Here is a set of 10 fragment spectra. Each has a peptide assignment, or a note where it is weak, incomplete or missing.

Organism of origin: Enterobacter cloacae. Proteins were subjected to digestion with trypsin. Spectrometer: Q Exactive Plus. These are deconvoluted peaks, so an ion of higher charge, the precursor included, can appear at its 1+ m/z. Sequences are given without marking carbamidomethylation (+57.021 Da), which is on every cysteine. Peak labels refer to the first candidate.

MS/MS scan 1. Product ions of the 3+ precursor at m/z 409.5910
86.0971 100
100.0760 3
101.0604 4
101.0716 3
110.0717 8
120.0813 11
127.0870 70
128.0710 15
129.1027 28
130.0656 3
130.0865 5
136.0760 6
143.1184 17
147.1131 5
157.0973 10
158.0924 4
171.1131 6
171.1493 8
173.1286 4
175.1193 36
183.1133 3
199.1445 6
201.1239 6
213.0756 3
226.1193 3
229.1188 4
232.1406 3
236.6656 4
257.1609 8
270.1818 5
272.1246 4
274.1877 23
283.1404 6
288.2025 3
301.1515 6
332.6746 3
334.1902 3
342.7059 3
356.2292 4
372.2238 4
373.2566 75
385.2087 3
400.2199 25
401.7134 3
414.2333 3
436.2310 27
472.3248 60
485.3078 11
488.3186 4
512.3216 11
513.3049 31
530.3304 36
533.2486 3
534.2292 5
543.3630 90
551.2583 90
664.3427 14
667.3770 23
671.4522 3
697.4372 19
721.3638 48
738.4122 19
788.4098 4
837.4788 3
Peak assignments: -
Ranking: unidentified

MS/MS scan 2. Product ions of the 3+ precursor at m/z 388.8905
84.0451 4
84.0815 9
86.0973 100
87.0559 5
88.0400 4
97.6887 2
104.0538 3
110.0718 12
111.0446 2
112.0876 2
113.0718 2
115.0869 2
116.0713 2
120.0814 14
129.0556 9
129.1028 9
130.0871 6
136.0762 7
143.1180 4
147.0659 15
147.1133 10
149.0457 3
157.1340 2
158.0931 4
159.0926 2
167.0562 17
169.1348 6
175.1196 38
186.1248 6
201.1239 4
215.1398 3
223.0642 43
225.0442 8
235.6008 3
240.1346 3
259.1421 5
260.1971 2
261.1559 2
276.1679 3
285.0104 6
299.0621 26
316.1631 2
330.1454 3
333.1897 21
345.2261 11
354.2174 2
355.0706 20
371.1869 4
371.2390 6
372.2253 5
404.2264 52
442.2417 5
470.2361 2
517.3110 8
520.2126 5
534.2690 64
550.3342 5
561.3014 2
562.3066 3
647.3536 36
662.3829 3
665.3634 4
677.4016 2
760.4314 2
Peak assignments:
y_1	175.12
y_2	276.17
y_3	333.19
y_4	404.23
y_5	517.31
b_4	534.27
b_5	647.35
b_6	760.43
y_1-NH3	158.09
y_2-NH3	259.14
y_3-NH3	316.16
imm L/I	86.10
imm D	88.04
imm R-NH3	112.09
imm Y	136.08
Ranking:
1. RYVDLLAGTR as its M+1 isotope	99%
Explained intensity: 51% | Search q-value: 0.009

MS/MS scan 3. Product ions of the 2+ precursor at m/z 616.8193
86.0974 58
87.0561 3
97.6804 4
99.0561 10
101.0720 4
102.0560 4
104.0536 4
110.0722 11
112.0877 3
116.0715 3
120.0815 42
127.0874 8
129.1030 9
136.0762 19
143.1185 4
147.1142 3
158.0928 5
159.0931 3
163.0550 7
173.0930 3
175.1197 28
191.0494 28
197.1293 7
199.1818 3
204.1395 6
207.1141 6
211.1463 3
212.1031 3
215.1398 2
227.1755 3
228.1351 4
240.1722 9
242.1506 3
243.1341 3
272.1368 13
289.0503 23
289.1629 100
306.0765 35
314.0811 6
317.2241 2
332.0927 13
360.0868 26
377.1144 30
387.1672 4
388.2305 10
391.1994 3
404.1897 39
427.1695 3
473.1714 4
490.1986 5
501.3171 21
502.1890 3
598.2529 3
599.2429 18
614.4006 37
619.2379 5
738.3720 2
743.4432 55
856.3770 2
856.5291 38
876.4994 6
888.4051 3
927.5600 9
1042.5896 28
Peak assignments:
y_1	175.12
y_2	289.16
y_3	388.23
y_4	501.32
y_5	614.40
y_6	743.44
y_7	856.53
y_8	927.56
y_9	1042.59
b_1	191.05
b_2	306.08
b_3	377.11
b_4	490.20
b_5	619.24
y_1-NH3	158.09
y_2-NH3	272.14
a_1	163.06
internal-LL-CO	199.18
internal-LE-CO	215.14
internal-LL	227.18
internal-LE	243.13
imm L/I	86.10
imm N	87.06
imm E	102.06
imm M	104.05
imm R-NH3	112.09
Ranking:
1. (carb)-M(ox)DALELLVNR	90%
Explained intensity: 62% | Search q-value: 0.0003

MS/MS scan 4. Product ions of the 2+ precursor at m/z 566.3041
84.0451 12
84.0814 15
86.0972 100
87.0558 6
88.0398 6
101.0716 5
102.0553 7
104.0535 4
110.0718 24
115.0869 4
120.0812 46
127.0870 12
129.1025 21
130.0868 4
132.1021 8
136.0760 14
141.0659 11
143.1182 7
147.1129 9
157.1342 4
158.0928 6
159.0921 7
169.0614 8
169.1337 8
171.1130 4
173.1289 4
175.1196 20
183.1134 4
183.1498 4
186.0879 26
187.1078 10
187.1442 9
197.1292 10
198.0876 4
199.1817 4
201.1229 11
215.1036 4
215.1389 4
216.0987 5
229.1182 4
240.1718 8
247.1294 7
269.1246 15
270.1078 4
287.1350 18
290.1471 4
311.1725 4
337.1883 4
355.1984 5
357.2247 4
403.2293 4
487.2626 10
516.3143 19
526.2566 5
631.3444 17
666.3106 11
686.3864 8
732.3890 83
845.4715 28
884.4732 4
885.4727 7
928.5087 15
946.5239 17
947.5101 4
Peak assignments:
y_1	175.12
y_2	290.15
y_3	403.23
y_4	516.31
y_5	631.34
y_6	732.39
y_7	845.47
y_8	946.52
b_2	186.09
b_3	287.14
y_8-H2O	928.51
b_2-NH3	169.06
b_3-H2O	269.12
b_3-NH3	270.11
a_2	158.09
internal-TL-CO	187.14
internal-TL-H2O	197.13
internal-NT-H2O	198.09
internal-DL-CO	201.12
internal-TL	215.14
internal-NT	216.10
internal-DL	229.12
imm L/I	86.10
imm N	87.06
imm D	88.04
Ranking:
1. ANTLTDLLS(fo)R	90%
Explained intensity: 57% | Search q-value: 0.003 | Taxon: Enterobacter cloacae

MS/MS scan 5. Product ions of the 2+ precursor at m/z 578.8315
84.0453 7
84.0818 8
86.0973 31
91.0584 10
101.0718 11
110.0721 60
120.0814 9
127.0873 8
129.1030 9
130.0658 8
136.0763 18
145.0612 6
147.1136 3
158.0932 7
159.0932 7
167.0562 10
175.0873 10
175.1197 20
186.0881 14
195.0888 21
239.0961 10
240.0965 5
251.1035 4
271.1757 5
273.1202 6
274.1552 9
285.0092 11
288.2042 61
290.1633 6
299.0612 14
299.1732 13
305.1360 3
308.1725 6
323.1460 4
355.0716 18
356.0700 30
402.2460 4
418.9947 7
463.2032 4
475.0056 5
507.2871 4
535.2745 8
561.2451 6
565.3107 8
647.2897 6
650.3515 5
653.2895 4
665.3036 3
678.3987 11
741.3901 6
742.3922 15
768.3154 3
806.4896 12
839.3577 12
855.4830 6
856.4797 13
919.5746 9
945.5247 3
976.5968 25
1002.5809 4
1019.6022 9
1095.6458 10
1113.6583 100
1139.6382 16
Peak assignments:
y_1	175.12
y_3	402.25
y_4	565.31
y_5	678.40
y_8	1019.60
b_2	195.09
b_3	308.17
y_1-NH3	158.09
y_8-NH3	1002.58
b_3-H2O	290.16
imm Q-NH3	84.05
imm L/I	86.10
imm Q	101.07
imm H	110.07
imm Y	136.08
Ranking:
1. HGLK(carb)LYVQR	75%

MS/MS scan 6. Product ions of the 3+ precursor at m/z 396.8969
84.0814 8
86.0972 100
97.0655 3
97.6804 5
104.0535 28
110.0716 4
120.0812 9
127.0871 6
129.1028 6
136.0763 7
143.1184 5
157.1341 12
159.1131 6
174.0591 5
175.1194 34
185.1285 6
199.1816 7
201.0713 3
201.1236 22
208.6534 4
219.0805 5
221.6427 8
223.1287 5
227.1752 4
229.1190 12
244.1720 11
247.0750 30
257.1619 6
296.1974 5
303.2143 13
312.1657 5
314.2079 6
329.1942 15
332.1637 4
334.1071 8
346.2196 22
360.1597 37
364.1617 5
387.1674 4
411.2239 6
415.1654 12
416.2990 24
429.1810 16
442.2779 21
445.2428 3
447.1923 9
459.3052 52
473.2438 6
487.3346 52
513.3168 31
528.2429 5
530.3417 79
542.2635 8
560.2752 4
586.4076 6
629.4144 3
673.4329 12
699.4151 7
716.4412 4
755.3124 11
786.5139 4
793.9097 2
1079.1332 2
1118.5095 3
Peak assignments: -
Ranking: no confident match

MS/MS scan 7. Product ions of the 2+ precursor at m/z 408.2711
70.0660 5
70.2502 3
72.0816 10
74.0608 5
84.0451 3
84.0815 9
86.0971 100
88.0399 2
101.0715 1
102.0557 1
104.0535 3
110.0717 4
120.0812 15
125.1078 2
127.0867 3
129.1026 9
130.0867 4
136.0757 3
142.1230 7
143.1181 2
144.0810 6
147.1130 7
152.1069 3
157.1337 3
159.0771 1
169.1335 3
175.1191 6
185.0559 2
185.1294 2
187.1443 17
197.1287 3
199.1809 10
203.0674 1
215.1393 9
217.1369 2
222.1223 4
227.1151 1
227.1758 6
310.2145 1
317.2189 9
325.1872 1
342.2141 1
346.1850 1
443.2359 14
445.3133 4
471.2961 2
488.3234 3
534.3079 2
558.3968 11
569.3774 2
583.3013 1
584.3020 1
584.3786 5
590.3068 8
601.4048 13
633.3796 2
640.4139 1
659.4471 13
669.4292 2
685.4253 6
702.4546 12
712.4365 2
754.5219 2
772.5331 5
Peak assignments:
y_1	147.11
y_3	317.22
y_4	488.32
y_5	601.40
y_6	702.45
b_2	215.14
b_6	669.43
y_1-H2O	129.10
y_1-NH3	130.09
y_4-NH3	471.30
y_5-NH3	584.38
y_6-NH3	685.43
b_2-H2O	197.13
b_3-H2O	310.21
a_2	187.14
internal-LK(carb)G	342.21
imm T	74.06
imm K-NH3	84.08
imm L/I	86.10
Ranking:
1. LTLK(carb)GLK	90%
Explained intensity: 54% | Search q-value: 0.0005

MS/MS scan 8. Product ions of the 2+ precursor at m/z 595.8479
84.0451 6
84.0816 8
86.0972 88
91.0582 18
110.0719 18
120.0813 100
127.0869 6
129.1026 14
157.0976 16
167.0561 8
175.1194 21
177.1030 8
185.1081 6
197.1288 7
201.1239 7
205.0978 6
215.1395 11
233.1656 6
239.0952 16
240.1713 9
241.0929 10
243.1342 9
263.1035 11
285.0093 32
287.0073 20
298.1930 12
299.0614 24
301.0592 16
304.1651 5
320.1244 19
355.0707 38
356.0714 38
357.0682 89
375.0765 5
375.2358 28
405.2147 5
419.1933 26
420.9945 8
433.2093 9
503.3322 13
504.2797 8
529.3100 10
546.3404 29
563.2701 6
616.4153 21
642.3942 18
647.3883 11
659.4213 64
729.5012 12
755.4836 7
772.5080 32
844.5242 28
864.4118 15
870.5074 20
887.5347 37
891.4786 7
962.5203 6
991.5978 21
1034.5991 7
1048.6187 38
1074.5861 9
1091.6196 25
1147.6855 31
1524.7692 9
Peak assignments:
y_1	175.12
y_3	375.24
y_4	546.34
y_5	659.42
y_6	772.51
y_7	887.53
y_8	1034.60
y_9	1091.62
b_2	157.10
b_3	304.17
b_4	419.19
y_4-NH3	529.31
y_5-NH3	642.39
y_6-NH3	755.48
y_7-NH3	870.51
y_9-NH3	1074.59
a_2	129.10
internal-GF-CO	177.10
internal-SL	201.12
internal-GF	205.10
internal-FD	263.10
internal-GFD	320.12
internal-GFDI	433.21
imm L/I	86.10
imm F	120.08
Ranking:
1. VGFDILK(carb)SLR	90%
Explained intensity: 49% | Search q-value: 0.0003 | Taxon: Enterobacter cloacae

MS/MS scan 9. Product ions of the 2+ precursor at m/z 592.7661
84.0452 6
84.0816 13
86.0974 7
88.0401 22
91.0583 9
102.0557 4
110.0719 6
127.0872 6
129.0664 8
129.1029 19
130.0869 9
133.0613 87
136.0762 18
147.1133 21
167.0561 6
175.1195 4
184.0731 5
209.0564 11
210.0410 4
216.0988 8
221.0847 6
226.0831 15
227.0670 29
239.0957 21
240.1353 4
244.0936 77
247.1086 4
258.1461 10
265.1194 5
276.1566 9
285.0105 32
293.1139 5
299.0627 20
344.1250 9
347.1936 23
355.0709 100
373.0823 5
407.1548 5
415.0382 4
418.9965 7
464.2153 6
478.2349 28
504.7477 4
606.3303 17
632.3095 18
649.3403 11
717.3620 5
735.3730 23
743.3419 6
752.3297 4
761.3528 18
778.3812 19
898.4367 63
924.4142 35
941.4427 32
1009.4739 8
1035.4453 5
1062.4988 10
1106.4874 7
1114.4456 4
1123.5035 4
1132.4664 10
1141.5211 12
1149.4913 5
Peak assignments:
y_1	147.11
y_2	276.16
y_3	347.19
y_4	478.23
y_5	649.34
y_6	778.38
y_7	941.44
b_2	244.09
b_3	407.15
y_1-H2O	129.10
y_1-NH3	130.09
y_2-H2O	258.15
y_5-NH3	632.31
y_6-NH3	761.35
y_7-NH3	924.41
b_2-H2O	226.08
b_2-NH3	227.07
a_1	88.04
a_2	216.10
internal-YE-CO	265.12
internal-YE	293.11
internal-YEK(carb)	464.22
imm E-H2O	84.05
imm K-NH3	84.08
imm E	102.06
imm Y	136.08
Ranking:
1. DQYEK(carb)MAEK	90%
Explained intensity: 46% | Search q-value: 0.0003

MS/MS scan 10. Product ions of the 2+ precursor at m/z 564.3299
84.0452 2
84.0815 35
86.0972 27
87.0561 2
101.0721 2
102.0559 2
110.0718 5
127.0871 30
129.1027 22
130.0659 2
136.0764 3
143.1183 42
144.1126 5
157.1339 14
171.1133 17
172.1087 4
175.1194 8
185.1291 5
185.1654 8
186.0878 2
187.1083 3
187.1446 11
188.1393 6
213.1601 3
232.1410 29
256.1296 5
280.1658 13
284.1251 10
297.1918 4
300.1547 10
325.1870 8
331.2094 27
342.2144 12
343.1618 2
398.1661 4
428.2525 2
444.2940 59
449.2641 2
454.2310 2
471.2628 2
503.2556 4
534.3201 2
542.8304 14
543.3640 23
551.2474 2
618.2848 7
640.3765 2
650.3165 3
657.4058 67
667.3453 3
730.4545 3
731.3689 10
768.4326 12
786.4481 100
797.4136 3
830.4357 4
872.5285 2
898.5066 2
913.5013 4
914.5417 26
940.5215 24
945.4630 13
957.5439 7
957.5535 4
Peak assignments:
y_1	175.12
y_2	232.14
y_3	331.21
y_4	444.29
y_5	543.36
y_6	657.41
y_7	786.45
y_8	957.54
b_2	171.11
b_3	342.21
y_6-NH3	640.38
y_7-H2O	768.43
y_8-NH3	940.52
b_3-NH3	325.19
b_4-NH3	454.23
b_6-NH3	667.35
a_2	143.12
internal-VI-CO	185.17
internal-VI	213.16
internal-ENV	343.16
imm E-H2O	84.05
imm L/I	86.10
imm N	87.06
imm E	102.06
Ranking:
1. GLK(carb)ENVIVGR	90%
Explained intensity: 62% | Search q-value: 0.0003 | Taxon: Enterobacter cloacae